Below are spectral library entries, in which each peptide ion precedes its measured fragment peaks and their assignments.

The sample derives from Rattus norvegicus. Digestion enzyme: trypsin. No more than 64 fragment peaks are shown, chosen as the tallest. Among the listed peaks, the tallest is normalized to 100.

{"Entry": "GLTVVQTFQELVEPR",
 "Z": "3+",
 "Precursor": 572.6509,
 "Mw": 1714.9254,
 "moz": [101.0716,102.0556,120.0812,129.1023,143.1182,171.1128,173.1286,175.1192,201.1239,212.1035,254.1498,255.1451,272.1607,272.1725,325.2234,401.2151,441.7683,500.2838,613.3673,742.4088,870.4657,1118.5833],
 "h": [18.7,14.3,100.0,19.7,58.9,21.4,24.7,32.7,26.8,14.3,30.3,27.2,11.7,94.5,8.6,16.9,15.6,39.6,29.7,22.0,15.7,14.2],
 "annotation": ["imm. Q","imm. E","imm. F","","a2","b2","int TV-CO","y1","int TV","","b3-H2O","y2-NH3","b3","y2","","y3","","y4","y5","y6","y7","y9"]}
Confidence in the match: 99%

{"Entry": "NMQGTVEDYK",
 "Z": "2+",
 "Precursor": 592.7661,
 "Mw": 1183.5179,
 "moz": [101.0714,104.0532,125.0711,129.1023,130.0864,136.0757,147.1128,149.0447,153.0658,159.0587,167.0553,170.0923,173.0747,173.1283,186.0877,201.0691,201.1232,218.0958,221.0841,225.0430,229.0641,229.1179,239.0948,240.1340,245.0766,246.0904,251.1020,266.9983,268.9781,269.1239,285.0096,292.1652,299.0617,303.0200,310.1760,323.1723,340.0957,341.1814,344.1448,344.9761,355.0697,357.1225,369.1764,373.0802,374.1487,415.0353,418.9946,425.2029,441.4669,461.2189,536.2347,554.2460,612.2629,653.3129,754.3588,811.3830,921.4284,922.4172,939.4421,1080.4615],
 "h": [23.3,30.2,10.4,20.8,8.8,13.9,22.7,5.2,20.9,10.1,22.4,75.8,3.4,3.7,3.2,7.9,5.1,34.1,6.9,5.7,7.9,5.3,47.6,6.3,3.6,12.5,2.2,3.2,13.4,4.7,100.0,4.4,46.4,13.7,53.5,8.0,4.5,10.4,8.2,11.1,91.7,3.5,7.4,12.0,4.7,4.0,15.2,14.0,3.6,4.1,6.0,16.6,7.1,6.2,4.2,18.5,5.7,14.2,3.8,3.5],
 "annotation": ["imm. Q","imm. M","","y1-H2O","y1-NH3","imm. Y","y1","","","","","","","","","","","a2","","","b2-NH3","","","","","b2","","","","","","y2-H2O","","","y2","","","","int VED","","","b3-NH3","","","b3","","","y3","","y8-H2O++","y4-H2O","y4","","y5","y6","y7","y8-H2O","y8-NH3","y8",""]}
Confidence in the match: 99%

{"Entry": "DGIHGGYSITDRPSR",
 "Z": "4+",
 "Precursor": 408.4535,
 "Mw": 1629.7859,
 "moz": [101.0714,107.0495,110.0716,112.0872,119.0494,120.0810,127.0504,128.1071,129.1024,130.0864,136.0757,143.1178,147.1129,149.0234,155.0812,155.1179,158.9641,171.1129,173.1285,175.1187,176.1073,183.1128,195.0878,199.1804,201.1234,204.1343,221.1284,226.1185,226.1551,228.1341,242.1497,244.1655,249.1236,251.1507,252.1086,258.1560,275.1709,282.1810,284.6761,297.1922,313.1870,315.6696,325.1869,342.1771,359.2036,366.1932,422.7352,445.2764,449.2251,449.5584,466.2516,471.2932,498.2741,502.2039,516.3138,568.3452,590.3517,604.8055,605.3059,613.3043,615.3824,703.4327,714.3522,716.4302],
 "h": [11.6,6.5,85.8,7.4,5.9,24.1,5.0,16.9,18.0,7.5,50.3,7.9,14.3,6.5,6.4,6.1,27.2,5.7,55.3,15.7,6.9,12.4,7.9,14.3,23.8,16.3,100.0,31.3,7.6,5.8,5.6,41.3,7.0,5.6,5.6,33.1,14.8,5.4,27.0,24.1,4.7,7.9,23.5,4.8,18.1,66.4,19.6,10.8,4.9,6.0,23.7,7.4,6.5,8.9,22.2,28.2,11.8,14.1,14.1,7.3,23.0,4.8,11.4,11.2],
 "annotation": ["","","imm. H","imm. R-NH3","","","","","","","imm. Y","","","","","","","","","y1","","","","","","","","","","","","","","","int HGG","y4++","","","","","","y5++","","y3-NH3","y3","y6++","y7++","","y12+++","y12+++ isotope","y8++","","y4-NH3","","","","","y11++","y11++ isotope","y5-NH3","","","y6-NH3",""]}
Confidence in the match: 99%

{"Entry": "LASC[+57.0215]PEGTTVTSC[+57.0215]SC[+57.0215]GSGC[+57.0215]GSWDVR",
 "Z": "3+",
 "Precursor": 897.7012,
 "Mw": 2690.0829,
 "moz": [105.0663,116.0167,127.0502,133.0431,139.0501,142.0975,157.0607,157.1337,158.0924,159.0916,173.1284,175.1190,185.1285,199.1073,213.0325,218.0590,220.0750,227.1020,237.1228,248.0698,257.1604,271.1767,272.1604,274.1872,284.1239,289.1865,301.0958,305.0912,367.1617,385.1710,386.1846,387.1324,389.2146,414.1802,432.1905,440.9947,450.1995,468.2090,567.2764,575.2946,585.2859,662.3232,719.3460,796.3394,810.3420,819.8457,825.3483,834.3483,843.3690,846.3734,852.8748,861.3789,874.3890,876.3868,879.3786,883.3952,886.3710,889.3958,936.4008,1023.4301,1080.4524,1240.4789,1327.5109,1487.5387],
 "h": [22.3,5.5,4.7,40.2,6.8,4.3,5.5,13.1,6.1,4.7,4.6,36.0,19.6,4.5,5.6,6.1,7.4,11.8,4.5,22.2,4.7,4.4,5.7,100.0,11.5,6.1,4.6,6.5,8.6,7.2,4.5,4.5,12.3,4.4,5.4,4.1,8.3,6.4,5.3,8.6,5.6,6.8,26.2,4.1,5.7,4.1,4.0,6.5,5.4,6.1,4.5,8.7,14.4,8.2,12.2,20.5,7.3,11.6,26.8,10.7,28.2,10.2,10.1,4.4],
 "annotation": ["","","","imm. C(cam)","","","","a2","y1-NH3","imm. W","","y1","b2","int PE-CO","","int C[+57.0215]G","int SC[+57.0215]-CO","int PE","","int SC[+57.0215]","y2-NH3","","b3","y2","int PEG","","","int SC[+57.0215]G","","int PEGT","","int C[+57.0215]PE","y3","b4-H2O","b4","","","","","y4","int PEGTTV","y5","y6","","","","","","","","","","","","y7","","","","y8","y9","y10","y11","y12","y13"]}
Confidence in the match: 99%

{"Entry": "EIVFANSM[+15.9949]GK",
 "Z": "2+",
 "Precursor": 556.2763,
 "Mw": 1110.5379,
 "moz": [102.0554,120.0811,129.0659,129.1025,158.9641,171.1493,175.1189,197.1286,204.1343,215.1391,219.1496,225.1237,243.1340,350.9086,351.1678,374.2039,414.7008,438.2024,444.8967,488.2455,552.2444,559.2836,623.2820,706.3513,770.3522,805.4195],
 "h": [1.8,14.3,2.2,1.9,100.0,2.0,2.0,5.4,2.4,21.1,3.3,2.1,6.3,2.0,1.5,2.1,1.9,3.1,3.1,2.2,2.5,4.6,4.0,5.2,2.8,2.9],
 "annotation": ["a1","imm. F","","y1-H2O","","","","","y2","a2","","b2-H2O","b2","","y3","y4-CH4SO","","y4","","y5-CH4SO","y5","y6-CH4SO","y6","y7-CH4SO","y7","y8-CH4SO"]}
Confidence in the match: 99%